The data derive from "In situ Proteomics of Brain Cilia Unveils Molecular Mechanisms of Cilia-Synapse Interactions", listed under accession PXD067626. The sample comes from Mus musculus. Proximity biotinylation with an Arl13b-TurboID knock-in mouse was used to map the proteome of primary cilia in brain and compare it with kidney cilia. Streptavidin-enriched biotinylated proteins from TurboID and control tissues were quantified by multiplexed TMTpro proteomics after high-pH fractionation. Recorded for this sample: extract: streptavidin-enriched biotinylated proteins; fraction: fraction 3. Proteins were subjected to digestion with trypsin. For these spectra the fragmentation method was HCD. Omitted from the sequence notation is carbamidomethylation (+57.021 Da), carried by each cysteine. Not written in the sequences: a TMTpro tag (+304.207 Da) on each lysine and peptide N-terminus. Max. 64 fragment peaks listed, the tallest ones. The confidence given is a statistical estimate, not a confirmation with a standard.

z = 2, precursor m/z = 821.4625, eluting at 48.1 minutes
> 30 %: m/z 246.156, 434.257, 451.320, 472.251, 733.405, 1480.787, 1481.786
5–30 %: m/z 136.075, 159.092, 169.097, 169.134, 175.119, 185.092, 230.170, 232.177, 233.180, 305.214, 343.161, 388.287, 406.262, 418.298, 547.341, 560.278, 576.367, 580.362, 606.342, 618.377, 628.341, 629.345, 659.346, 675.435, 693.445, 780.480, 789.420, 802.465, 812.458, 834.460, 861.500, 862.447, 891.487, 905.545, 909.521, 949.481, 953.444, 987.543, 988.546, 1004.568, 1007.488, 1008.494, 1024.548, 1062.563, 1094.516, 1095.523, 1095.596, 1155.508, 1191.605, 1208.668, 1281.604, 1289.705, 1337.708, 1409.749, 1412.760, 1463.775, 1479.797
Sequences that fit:
1. ELADESLEK (99%)
PTMs: only the fixed ones | Precursor error: -0.8 ppm | Measured neutral mass: 1640.910 Da | Residues whose order the peaks leave open: none
Matched peaks:
- 305.214: whole tag
- 406.262: a1
- 434.257: b1
- 451.320: y1
- 547.341: b2
- 580.362: y2
- 618.377: b3
- 675.435: y3-18
- 693.445: y3
- 733.405: b4
- 780.480: y4
- 812.458: p-18(2+)
- 862.447: b5
- 909.521: y5
- 949.481: b6
- 1024.548: y6
- 1062.563: b7
- 1191.605: b8
- 1208.668: y8